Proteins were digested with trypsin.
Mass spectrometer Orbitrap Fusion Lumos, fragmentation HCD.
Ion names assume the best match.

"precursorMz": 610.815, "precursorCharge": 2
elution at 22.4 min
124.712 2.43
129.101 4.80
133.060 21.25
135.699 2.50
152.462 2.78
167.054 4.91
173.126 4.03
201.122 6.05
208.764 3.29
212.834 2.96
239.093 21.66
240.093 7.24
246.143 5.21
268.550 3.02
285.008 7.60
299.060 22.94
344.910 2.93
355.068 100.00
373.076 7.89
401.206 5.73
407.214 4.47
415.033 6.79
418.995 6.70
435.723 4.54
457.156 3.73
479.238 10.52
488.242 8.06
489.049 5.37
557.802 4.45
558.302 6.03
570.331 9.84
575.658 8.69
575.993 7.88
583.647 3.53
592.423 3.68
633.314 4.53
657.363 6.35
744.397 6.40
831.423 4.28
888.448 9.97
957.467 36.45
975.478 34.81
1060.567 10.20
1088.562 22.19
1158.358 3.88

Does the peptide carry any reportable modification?
No modifications to list.

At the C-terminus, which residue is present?
Asparagine, written N.

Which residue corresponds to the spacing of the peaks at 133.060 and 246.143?
Measured gap 113.083 versus residue mass 113.084: a match to leucine or isoleucine (L/I).

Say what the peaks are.
y1 +N at 133.060 | y2 +I at 246.143 | b5 at 570.331 | b6 +S at 657.363 | b7 +S at 744.397 | b8 +S at 831.423 | b9 +G at 888.448 | b10 +S at 975.478 | b10(2+) at 488.242 | b11 +I at 1088.562 | b8-18(2+) at 407.214 | b9-18(2+) at 435.723 | b10-18 at 957.467 | b10-18(2+) at 479.238 | a11 at 1060.567

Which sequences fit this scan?
RLSNVSSSGSIN
Probability: 0.99

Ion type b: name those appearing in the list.
b5, b6, b7, b8, b9, b10 and b11.

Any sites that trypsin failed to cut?
Uncut after R1; total 1.